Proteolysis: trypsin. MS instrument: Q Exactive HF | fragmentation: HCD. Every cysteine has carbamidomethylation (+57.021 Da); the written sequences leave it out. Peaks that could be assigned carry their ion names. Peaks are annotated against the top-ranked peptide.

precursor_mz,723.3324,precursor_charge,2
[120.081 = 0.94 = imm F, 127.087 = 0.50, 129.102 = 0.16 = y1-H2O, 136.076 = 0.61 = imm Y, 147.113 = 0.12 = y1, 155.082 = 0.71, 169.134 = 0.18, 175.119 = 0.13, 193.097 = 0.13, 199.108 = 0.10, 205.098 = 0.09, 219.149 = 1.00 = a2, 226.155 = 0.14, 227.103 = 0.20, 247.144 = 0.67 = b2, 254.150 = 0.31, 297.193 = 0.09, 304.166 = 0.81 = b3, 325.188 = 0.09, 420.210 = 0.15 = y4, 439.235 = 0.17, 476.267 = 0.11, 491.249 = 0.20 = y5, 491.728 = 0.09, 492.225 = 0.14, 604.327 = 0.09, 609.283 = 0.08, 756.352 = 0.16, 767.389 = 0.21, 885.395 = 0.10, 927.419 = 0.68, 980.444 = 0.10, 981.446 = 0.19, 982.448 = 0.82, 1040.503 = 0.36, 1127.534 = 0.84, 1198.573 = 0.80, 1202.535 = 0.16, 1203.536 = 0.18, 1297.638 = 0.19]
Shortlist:
1. VFGYPEFDASGEK - 90%
PTMs: none; Precursor mass error: -0.6 ppm; Share of listed intensity explained: 36%; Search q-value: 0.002; Order not shown by the fragments: V1-F2, Y4-D8, S10-E12